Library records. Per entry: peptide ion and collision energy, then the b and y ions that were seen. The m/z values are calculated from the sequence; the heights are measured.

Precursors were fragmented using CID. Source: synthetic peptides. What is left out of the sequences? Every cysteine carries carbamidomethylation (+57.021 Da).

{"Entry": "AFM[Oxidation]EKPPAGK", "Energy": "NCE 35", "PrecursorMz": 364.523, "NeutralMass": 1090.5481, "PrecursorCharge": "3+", "Mz": [510.763, 235.142, 219.113, 469.277, 372.224, 312.147, 495.191, 623.286, 275.171, 204.134, 437.229, 597.372, 186.616, 409.199, 444.718, 726.414, 147.113, 473.229, 720.339, 817.391, 299.190, 366.148, 360.673], "ab": [999, 455, 427, 411, 260, 104, 88, 60, 40, 36, 35, 34, 28, 22, 16, 15, 12, 9, 6, 4, 2, 1, 1], "assignment": ["y9++", "y5++", "b2", "y5", "y4", "b5++", "b4", "b5", "y3", "y2", "y8++", "y6", "y4++", "b7++", "b8++", "y7", "y1", "b9++", "b6", "b7", "y6++", "b3", "b6++"]}

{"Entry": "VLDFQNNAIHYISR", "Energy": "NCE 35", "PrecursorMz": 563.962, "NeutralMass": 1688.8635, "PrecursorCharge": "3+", "Mz": [739.363, 681.849, 795.905, 608.315, 544.286, 213.160, 328.187, 675.357, 430.243, 487.264, 603.314, 475.255, 338.182, 538.298, 788.441, 375.235, 714.867, 658.325, 394.724, 859.478, 262.151, 902.437, 831.400, 576.793, 717.357, 1087.564, 973.521, 1015.521, 175.119, 758.383, 1215.623, 269.653, 1428.727, 1152.580], "ab": [999, 124, 80, 60, 52, 41, 23, 12, 12, 12, 9, 8, 6, 6, 5, 4, 3, 3, 2, 2, 2, 2, 2, 1, 1, 1, 1, 1, 1, 1, 1, 1, 1, 1], "assignment": ["y12++", "y11++", "y13++", "y10++", "y9++", "b2", "b3", "y5", "y7++", "y8++", "b5", "b4", "y5++", "y4", "y6", "y3", "b12++", "b11++", "y6++", "y7", "y2", "b8", "b7", "b10++", "b6", "y9", "y8", "b9", "y1", "b13++", "y10", "y4++", "b12", "b10"]}

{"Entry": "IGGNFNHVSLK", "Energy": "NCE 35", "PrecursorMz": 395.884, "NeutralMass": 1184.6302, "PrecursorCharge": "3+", "Mz": [536.780, 508.270, 171.113, 347.229, 446.297, 422.737, 583.356, 370.677, 479.759, 520.270, 292.182, 697.399, 147.113, 926.448, 349.203, 342.177, 463.728, 420.212, 260.197, 489.246, 844.468, 740.347, 228.134, 223.652, 839.416, 603.289], "ab": [999, 135, 16, 10, 10, 7, 5, 5, 5, 4, 3, 3, 3, 3, 3, 3, 2, 2, 1, 1, 1, 1, 1, 1, 1, 1], "assignment": ["y10++", "y9++", "b2", "y3", "y4", "y7++", "y5", "b7++", "y8++", "b10++", "y5++", "y6", "y1", "b9", "y6++", "b4", "b9++", "b8++", "y2", "b5", "y7", "b7", "b3", "y4++", "b8", "b6"]}

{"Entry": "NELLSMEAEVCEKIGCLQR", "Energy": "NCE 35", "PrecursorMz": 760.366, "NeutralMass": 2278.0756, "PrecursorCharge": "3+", "Mz": [905.418, 961.960, 1018.502, 357.177, 861.902, 731.861, 796.382, 470.261, 852.403, 633.314, 696.342, 244.093, 582.287, 746.398, 631.821, 557.293, 823.892, 688.333, 1116.524, 817.376, 576.292, 1052.989, 1017.456, 932.418, 874.493, 767.350, 1276.555, 502.271, 888.413, 416.262, 303.178, 317.160, 1003.535, 1083.024, 1262.634, 1391.677, 988.960, 1405.597, 1163.566, 1462.714, 1863.828], "ab": [999, 873, 812, 240, 197, 187, 177, 113, 112, 110, 107, 85, 85, 76, 61, 48, 43, 32, 26, 20, 20, 19, 18, 18, 17, 12, 12, 12, 11, 10, 9, 8, 6, 6, 5, 5, 4, 3, 3, 2, 1], "assignment": ["y15++", "y16++", "y17++", "b3", "y14++", "y12++", "y13++", "b4", "b15++", "y5", "y11++", "b2", "y9++", "y6", "y10++", "b5", "b14++", "b6", "b10", "b7", "y4", "b18++", "b9", "b16++", "y7", "b13++", "b11", "y8++", "b8", "y3", "y2", "y5++", "y8", "y18++", "y10", "y11", "b17++", "b12", "y9", "y12", "b16"]}

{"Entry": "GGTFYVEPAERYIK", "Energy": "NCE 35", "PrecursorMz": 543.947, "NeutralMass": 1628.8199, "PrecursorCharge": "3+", "Mz": [634.338, 707.872, 552.806, 438.751, 503.272, 526.230, 363.166, 758.396, 290.184, 876.494, 625.298, 216.098, 260.197, 742.364, 685.822, 423.260, 754.341, 579.361, 604.291, 390.224, 779.441, 922.430, 212.134, 1005.536, 851.393, 354.706, 147.113], "ab": [999, 340, 230, 147, 99, 74, 24, 20, 14, 13, 12, 11, 10, 8, 8, 8, 6, 6, 5, 2, 2, 2, 1, 1, 1, 1, 1], "assignment": ["y10++", "y11++", "y9++", "y7++", "y8++", "b5", "b4", "y12++", "y4++", "y7", "b6", "b3", "y2", "b13++", "b12++", "y3", "b7", "y4", "b11++", "y6++", "y6", "b9", "y3++", "y8", "b8", "y5++", "y1"]}

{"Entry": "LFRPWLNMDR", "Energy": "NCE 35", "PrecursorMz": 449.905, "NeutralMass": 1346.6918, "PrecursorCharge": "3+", "Mz": [535.229, 617.811, 407.242, 544.277, 421.186, 700.393, 464.264, 261.160, 268.118, 290.146, 813.477, 466.226, 350.700, 417.261, 417.700, 324.660, 648.313, 175.119, 587.297, 529.784, 211.097, 927.520, 834.393, 514.314, 209.134, 931.445, 257.660, 145.577, 1087.547], "ab": [999, 833, 672, 650, 343, 223, 172, 130, 129, 127, 122, 94, 93, 68, 68, 62, 61, 55, 55, 49, 20, 17, 9, 7, 6, 5, 5, 1, 1], "assignment": ["y4", "y9++", "b6++", "y8++", "y3", "b5", "b7++", "b2", "y4++", "y2", "b6", "y7++", "b5++", "b3", "y6++", "y5++", "y5", "y1", "b9++", "b8++", "y3++", "b7", "y6", "b4", "b3++", "y7", "b4++", "y2++", "y8"]}

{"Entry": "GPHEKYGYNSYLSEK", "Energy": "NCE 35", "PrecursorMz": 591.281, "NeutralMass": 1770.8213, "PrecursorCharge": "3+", "Mz": [740.851, 726.367, 840.410, 639.335, 476.271, 676.330, 466.717, 813.365, 363.187, 705.328, 648.786, 421.183, 292.140, 549.278, 932.426, 1223.558, 1060.495, 712.341, 769.363, 567.254, 523.738, 356.674, 612.283, 1003.473, 276.155, 385.185, 275.143, 530.751, 1046.469, 1351.653, 1133.501, 320.171, 1296.564, 1480.695, 1409.648, 211.095, 182.097], "ab": [999, 635, 402, 372, 291, 287, 251, 241, 226, 166, 137, 132, 121, 112, 111, 92, 89, 87, 82, 75, 61, 53, 52, 51, 49, 43, 41, 26, 24, 24, 15, 12, 11, 6, 3, 2, 1], "assignment": ["y12++", "y6", "y7", "y5", "y4", "y11++", "b8++", "b14++", "y3", "b12++", "b11++", "b4", "b3", "b5", "b8", "y10", "y9", "b6", "b7", "b10++", "b9++", "b6++", "y10++", "y8", "y2", "b7++", "b5++", "y9++", "b9", "y11", "b10", "y5++", "b11", "y12", "b12", "b4++", "y3++"]}

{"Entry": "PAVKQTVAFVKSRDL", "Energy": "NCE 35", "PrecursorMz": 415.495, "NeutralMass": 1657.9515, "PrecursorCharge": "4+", "Mz": [509.960, 521.307, 521.308, 468.269, 568.327, 497.628, 398.240, 517.803, 490.262, 396.261, 268.166, 403.230, 132.102, 359.216, 618.357, 471.617, 471.774, 362.721, 345.538, 379.221, 432.751, 169.097, 313.187, 632.356, 309.682, 585.356, 524.319, 262.663, 312.515, 390.573, 464.605, 717.425, 421.907, 696.404, 247.129, 206.790, 202.119, 239.813, 625.367, 724.435, 942.541, 795.472, 935.531, 864.494, 1041.609, 419.584, 764.436], "ab": [999, 795, 795, 570, 533, 455, 452, 368, 366, 334, 218, 192, 180, 169, 160, 149, 149, 146, 134, 124, 122, 116, 108, 107, 100, 76, 62, 52, 47, 42, 35, 34, 32, 29, 26, 23, 21, 20, 17, 16, 15, 12, 6, 6, 3, 3, 2], "assignment": ["b14+++", "y14+++", "b10++", "y8++", "y10++", "y13+++", "b8++", "y9++", "y4", "b4", "b3", "y3", "y1", "y6++", "y5", "b13+++", "b9++", "b7++", "y9+++", "y10+++", "y7++", "b2", "b6++", "y11++", "y5++", "b11++", "b5", "b5++", "y8+++", "b11+++", "y12+++", "y6", "y11+++", "y12++", "y2", "y5+++", "y3++", "y6+++", "b6", "b7", "b9", "b8", "y8", "y7", "b10", "b12+++", "b14++"]}

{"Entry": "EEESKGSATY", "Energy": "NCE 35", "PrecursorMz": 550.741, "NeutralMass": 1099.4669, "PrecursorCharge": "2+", "Mz": [182.081, 283.129, 498.219, 713.346, 460.204, 842.389, 421.698, 354.166, 626.314, 919.400, 486.219, 388.135, 259.092, 441.198, 747.316, 818.353, 603.262, 330.645, 660.284, 357.177, 971.432], "ab": [999, 748, 731, 477, 380, 258, 236, 235, 231, 186, 134, 118, 100, 59, 52, 34, 24, 21, 13, 11, 10], "assignment": ["y1", "y2", "y5", "y7", "b9++", "y8", "y8++", "y3", "y6", "b9", "y9++", "b3", "b2", "y4", "b7", "b8", "b5", "b6++", "b6", "y7++", "y9"]}

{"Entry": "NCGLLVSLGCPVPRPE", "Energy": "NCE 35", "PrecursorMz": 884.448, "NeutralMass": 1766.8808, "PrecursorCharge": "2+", "Mz": [498.267, 1111.556, 1270.628, 911.440, 694.388, 854.419, 1210.625, 1074.507, 1323.709, 1024.524, 657.339, 857.455, 914.476, 558.270, 762.395, 1523.782, 445.186, 744.371, 332.102, 1493.814, 827.426, 597.336, 810.921, 1367.681, 275.081, 401.214, 1171.560, 1436.793, 747.411, 662.358, 456.224, 556.282], "ab": [999, 887, 828, 796, 547, 330, 306, 270, 199, 189, 167, 127, 92, 85, 84, 72, 69, 54, 49, 45, 36, 33, 30, 28, 25, 20, 13, 13, 7, 2, 1, 1], "assignment": ["y4", "y10", "b12", "y8", "y6", "y7", "y11", "b10", "y12", "y9", "b6", "b8", "b9", "b5", "b14++", "b14", "b4", "b7", "b3", "y14", "y15++", "y5", "b15++", "b13", "b2", "y3", "b11", "y13", "y14++", "y12++", "y8++", "y10++"]}